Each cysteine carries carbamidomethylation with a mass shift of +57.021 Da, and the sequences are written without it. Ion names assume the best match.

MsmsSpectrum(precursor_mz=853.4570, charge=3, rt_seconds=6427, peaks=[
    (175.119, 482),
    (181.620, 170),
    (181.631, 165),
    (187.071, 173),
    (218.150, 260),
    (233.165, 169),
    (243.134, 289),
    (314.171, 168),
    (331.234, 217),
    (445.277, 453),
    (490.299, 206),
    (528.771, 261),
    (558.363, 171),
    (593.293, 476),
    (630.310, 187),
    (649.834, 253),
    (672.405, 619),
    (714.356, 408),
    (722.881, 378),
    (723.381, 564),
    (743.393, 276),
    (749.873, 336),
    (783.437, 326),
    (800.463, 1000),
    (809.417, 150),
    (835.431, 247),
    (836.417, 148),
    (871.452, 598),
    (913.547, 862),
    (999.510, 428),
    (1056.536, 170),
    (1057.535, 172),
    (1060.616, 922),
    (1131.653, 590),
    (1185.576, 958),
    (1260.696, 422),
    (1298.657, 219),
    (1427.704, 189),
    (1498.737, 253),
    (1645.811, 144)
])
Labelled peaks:
| m/z | ion |
|---|---|
| 218.150 | y2 +AK |
| 331.234 | y3 +L |
| 445.277 | y4 +N |
| 558.363 | y5 +L |
| 672.405 | y6 +N |
| 800.463 | y7 +Q |
| 913.547 | y8 +I |
| 1060.616 | y9 +F |
| 1131.653 | y10 +A |
| 1260.696 | y11 +E |
| 630.310 | b6 |
| 743.393 | b7 +L |
| 871.452 | b8 +Q |
| 999.510 | b9 +Q |
| 1056.536 | b10 +G |
| 528.771 | b10(2+) |
| 1185.576 | b11 +E |
| 593.293 | b11(2+) |
| 1298.657 | b12 +L |
| 649.834 | b12(2+) |
| 1427.704 | b13 +E |
| 714.356 | b13(2+) |
| 1498.737 | b14 +A |
| 749.873 | b14(2+) |
| 1645.811 | b15 +F |
| 1057.535 | b19(2+) |
| 783.437 | y7-17 |
| 187.071 | GE internal |
| 243.134 | EL internal |
| 314.171 | LEA internal |
Candidates:
  KGTIDDLQQGELEAFIQNLNLAK (confidence 0.99)
Mods: none
Molecular formula: C112H184N30O38
Monoisotopic mass: 2557.3388 Da
Mass error: +4.1 ppm
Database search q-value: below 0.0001
Source protein: CCAAT/enhancer-binding protein zeta (Cebpz, G3HX93)
Position in protein: 73-95
Neutral mass: 2557.349 Da
Residues the ladder does not order: K1-D6, A22-K23

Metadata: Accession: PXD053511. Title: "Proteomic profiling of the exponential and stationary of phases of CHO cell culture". Source organism: Cricetulus griseus. Cleaved with trypsin. Instrument = Orbitrap Eclipse; fragmentation = HCD.